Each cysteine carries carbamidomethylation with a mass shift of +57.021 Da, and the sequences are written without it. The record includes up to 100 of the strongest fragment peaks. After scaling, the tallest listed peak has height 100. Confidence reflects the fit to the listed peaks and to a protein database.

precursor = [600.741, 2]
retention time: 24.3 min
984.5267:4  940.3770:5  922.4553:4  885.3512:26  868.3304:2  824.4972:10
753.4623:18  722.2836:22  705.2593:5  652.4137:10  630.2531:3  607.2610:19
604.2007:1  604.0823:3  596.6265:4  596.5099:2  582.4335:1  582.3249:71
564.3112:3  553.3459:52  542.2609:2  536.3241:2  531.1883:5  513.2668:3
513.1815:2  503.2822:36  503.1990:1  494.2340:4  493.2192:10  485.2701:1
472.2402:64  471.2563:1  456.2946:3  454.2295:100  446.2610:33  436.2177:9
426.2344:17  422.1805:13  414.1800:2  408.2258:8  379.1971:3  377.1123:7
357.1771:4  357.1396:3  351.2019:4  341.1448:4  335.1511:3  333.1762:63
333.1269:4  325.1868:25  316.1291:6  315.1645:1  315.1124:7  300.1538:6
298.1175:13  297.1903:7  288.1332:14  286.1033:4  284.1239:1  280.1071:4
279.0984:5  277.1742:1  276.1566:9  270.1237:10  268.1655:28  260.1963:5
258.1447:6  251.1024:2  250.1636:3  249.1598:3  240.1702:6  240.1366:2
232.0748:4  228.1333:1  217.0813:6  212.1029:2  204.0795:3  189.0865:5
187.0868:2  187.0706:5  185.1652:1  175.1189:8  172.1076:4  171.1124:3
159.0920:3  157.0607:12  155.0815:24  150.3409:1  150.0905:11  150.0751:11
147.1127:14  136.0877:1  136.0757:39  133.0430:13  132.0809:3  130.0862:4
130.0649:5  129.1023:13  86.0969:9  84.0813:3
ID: EWYDNASCR
Estimated confidence: near certain
Runners-up: none close
Mods: only the fixed ones; Elemental formula: C50H69N15O18S; Monoisotopic mass: 1199.4666 Da; Explained intensity: 19%; Backbone bonds with an ion: 7 of 8; Organism: Psylliodes chrysocephalus; Precursor neutral mass: 1199.467 Da; Order not fixed by the main ion series: E1-W2
Ion assignments:
ion	m/z
immonium C(cam)	133.04
immonium Y	136.08
immonium W	159.09
y1	175.12
a2	288.13
b2-18	298.12
b2	316.13
y2	335.15
y3	422.18
y4	493.22
y5	607.26
y6-17	705.26
y6	722.28
y7-17	868.33
y7	885.35

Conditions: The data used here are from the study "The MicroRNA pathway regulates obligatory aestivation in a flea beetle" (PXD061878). The sample comes from Psylliodes chrysocephalus. The sample: material: whole body, adult females (pool of 4). The digestion used trypsin. Fragmentation: HCD; instrument: Q Exactive.